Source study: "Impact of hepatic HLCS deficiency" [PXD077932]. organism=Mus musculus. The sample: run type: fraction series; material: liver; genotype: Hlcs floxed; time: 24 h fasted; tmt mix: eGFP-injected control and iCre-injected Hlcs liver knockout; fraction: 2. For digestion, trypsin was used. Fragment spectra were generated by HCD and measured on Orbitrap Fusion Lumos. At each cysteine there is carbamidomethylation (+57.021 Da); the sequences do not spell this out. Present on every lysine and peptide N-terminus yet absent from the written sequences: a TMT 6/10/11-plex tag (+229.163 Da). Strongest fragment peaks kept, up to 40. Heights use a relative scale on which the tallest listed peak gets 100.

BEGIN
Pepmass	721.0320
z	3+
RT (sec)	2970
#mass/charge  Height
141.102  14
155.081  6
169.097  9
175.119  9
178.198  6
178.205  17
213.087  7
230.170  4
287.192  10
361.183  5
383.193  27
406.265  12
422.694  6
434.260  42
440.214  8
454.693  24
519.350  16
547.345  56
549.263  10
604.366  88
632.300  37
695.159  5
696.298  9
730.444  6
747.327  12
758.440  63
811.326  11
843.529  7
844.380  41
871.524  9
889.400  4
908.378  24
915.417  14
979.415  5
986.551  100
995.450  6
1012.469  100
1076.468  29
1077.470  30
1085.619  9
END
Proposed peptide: GFIGPGIDVPAPDM[Oxidation]STGER
Reliability: very strong
PTMs: oxidation on M14; Elemental formula: C91[13C]4H150N23[15N]O31S; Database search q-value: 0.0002; From protein: Glutamate dehydrogenase 1, mitochondrial (Glud1, P26443); Position in protein: 213-231; Species: Mus musculus; Measured neutral mass: 2160.074 Da; Stretches of unproven order: P5-G6, S15-T16, G17-E18
Ion assignments:
141.102,internal-PA-CO
155.081,internal-GP
169.097,internal-PA
175.119,y1+
213.087,internal-PD
230.170,cleaved tag
287.192,b1+
361.183,y3+
383.193,internal-PGID
406.265,a2+
422.694,y8-CH4SO++
434.260,b2+
454.693,y8++
519.350,a3+
547.345,b3+
549.263,y5+
604.366,b4+
632.300,y6-CH4SO+
696.298,y6+
730.444,a6+
747.327,y7-CH4SO+
758.440,b6+
811.326,y7+
843.529,a7+
844.380,y8-CH4SO+
871.524,b7+
908.378,y8+
915.417,y9-CH4SO+
979.415,y9+
986.551,b8+
1012.469,y10-CH4SO+
1076.468,y10+
1077.470,y10+ 13C
1085.619,b9+